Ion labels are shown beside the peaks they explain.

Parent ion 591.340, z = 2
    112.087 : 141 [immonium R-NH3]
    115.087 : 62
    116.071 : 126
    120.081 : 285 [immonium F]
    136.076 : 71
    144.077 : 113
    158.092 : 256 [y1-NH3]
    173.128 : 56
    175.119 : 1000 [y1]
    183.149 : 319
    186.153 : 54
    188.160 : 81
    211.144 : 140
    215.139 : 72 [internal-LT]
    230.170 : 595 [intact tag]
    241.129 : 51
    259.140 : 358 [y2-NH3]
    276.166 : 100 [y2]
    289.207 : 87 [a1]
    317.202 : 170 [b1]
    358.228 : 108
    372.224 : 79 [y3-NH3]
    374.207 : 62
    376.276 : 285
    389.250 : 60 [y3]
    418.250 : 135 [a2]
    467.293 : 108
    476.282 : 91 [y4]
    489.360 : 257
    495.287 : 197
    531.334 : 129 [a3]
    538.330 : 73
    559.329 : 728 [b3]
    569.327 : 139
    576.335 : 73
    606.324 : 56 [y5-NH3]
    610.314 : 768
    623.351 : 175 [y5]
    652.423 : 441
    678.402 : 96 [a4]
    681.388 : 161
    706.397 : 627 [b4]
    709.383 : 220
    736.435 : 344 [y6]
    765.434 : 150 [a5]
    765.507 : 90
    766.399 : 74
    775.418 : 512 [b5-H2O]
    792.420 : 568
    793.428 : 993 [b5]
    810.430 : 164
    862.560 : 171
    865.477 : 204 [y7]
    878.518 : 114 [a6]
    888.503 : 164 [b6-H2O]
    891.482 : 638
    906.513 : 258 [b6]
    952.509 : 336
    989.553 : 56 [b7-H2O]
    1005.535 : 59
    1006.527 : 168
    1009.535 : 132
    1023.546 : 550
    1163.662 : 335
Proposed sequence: [+229.1629]-SEIFSLTR
Confidence in the match: 99%
Chemical formula: C50[13C]4H89N12[15N]O16; Monoisotopic mass: 1180.6655 Da; Intensity explained: 53%; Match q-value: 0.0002; Protein match: Uncharacterized leukocidin-like protein 1 (SAV2004, Q99SN8)

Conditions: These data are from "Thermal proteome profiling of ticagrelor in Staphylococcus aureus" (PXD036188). In terms of species, the sample is from Staphylococcus aureus. Experimental condition: tmt mix: ticagrelor doses and temperatures (2D thermal proteome profiling). Protease: trypsin. MS instrument: Q Exactive.